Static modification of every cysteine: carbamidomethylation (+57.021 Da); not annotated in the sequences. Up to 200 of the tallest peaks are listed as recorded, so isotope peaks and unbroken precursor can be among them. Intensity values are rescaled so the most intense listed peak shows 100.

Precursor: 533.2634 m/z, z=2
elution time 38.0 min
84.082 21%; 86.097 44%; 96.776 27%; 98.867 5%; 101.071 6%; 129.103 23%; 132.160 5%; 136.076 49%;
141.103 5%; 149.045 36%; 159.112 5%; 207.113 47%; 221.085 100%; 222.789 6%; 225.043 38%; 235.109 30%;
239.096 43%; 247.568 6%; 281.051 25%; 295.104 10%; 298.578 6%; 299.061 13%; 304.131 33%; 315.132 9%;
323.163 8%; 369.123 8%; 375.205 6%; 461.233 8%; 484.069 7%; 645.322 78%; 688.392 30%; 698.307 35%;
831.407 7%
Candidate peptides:
1. YASVPSDQAK - 90%
PTMs: none; Molecular formula: C46H72N12O17; Precursor mass error: -1.5 ppm; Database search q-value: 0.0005
Ion assignments: 84.082 (K-NH3 immonium); 101.071 (Q immonium); 129.103 (y1-H2O); 136.076 (Y immonium); 207.113 (a2); 235.109 (b2); 304.131 (b3-H2O); 323.163 (y6^2); 461.233 (y4); 645.322 (y6); 831.407 (y8)

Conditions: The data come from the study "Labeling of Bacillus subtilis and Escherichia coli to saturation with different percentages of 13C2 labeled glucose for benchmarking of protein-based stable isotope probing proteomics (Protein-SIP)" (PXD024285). The study covers Escherichia coli and Bacillus subtilis subsp. subtilis 6051-HGW. The sample: strain: ATCC 6051; material: cells; medium: Bacillus minimal medium with glucose; treatment: glucose-2-13C labeling; dose: 0% 13C2 glucose (natural abundance). The proteins had been digested by trypsin. The instrument was Q Exactive Plus, and the fragmentation method was HCD.